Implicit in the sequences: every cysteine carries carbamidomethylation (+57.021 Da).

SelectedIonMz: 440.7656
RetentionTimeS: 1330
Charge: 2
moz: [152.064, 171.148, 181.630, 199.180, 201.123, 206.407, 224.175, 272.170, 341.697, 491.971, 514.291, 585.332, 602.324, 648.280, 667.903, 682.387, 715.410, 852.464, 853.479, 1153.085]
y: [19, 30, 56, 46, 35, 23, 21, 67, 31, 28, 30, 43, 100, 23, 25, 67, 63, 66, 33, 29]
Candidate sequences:
  VVPALEPR (almost certain)
Modifications: none; Molecular formula: C40H69N11O11; Mass error: -1.3 ppm; Cleavages seen: 4 of 7; Precursor neutral mass: 879.517 Da; Order not fixed by the main ion series: L5-E6, P7-R8
Fragment annotation: 272.170 is y2, 682.387 is y6, 585.332 is y5, 341.697 is y6^2+, 514.291 is y4, 171.148 is a2

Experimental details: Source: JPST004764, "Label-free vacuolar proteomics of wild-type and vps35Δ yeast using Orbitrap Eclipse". Sampled organism(s): Saccharomyces cerevisiae. Experimental condition: strain: BY4741; material: isolated vacuoles; genotype: wild type; time: stationary phase. Protease for the digest: trypsin. Fragmentation by HCD; spectra measured on Orbitrap Eclipse.